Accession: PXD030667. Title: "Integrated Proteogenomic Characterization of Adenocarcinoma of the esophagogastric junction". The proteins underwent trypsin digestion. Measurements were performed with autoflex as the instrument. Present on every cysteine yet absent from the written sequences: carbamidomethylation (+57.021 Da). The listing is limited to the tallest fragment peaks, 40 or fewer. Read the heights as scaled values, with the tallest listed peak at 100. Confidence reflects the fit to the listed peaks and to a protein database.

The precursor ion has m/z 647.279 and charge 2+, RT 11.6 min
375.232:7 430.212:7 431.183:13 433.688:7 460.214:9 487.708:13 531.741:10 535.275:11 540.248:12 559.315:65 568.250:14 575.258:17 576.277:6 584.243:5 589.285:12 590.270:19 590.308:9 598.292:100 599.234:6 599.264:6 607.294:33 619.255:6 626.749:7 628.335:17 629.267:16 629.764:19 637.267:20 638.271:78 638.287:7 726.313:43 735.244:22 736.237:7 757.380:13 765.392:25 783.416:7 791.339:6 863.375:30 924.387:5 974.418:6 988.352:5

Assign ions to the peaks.
598.292 = precursor-H3PO4++, 638.271 = precursor-H2O++, 559.315 = y5, 726.313 = y6, 863.375 = y7, 765.392 = y7-H3PO4, 735.244 = b7, 637.267 = b7-H3PO4, 628.335 = y6-H3PO4, 575.258 = y10++, 568.250 = b6, 431.183 = b5, 487.708 = y8-NH3++, 540.248 = a6, 531.741 = y9++, 375.232 = y3, 974.418 = y8-NH3, 988.352 = b10-H2O

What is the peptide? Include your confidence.
GSSAQHS[Phospho]PSSLR, confident

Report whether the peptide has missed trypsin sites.
No, none.

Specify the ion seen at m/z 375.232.
m/z 375.232 is due to y3, that is, the last 3 residues (SLR), charge 1+.

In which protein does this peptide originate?
Endonuclease/exonuclease/phosphatase family domain-containing protein 1 (EEPD1, Q7L9B9), residues 104 to 115.

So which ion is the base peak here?
m/z 598.292 represents precursor-H3PO4++, namely the whole peptide after loss of phosphoric acid.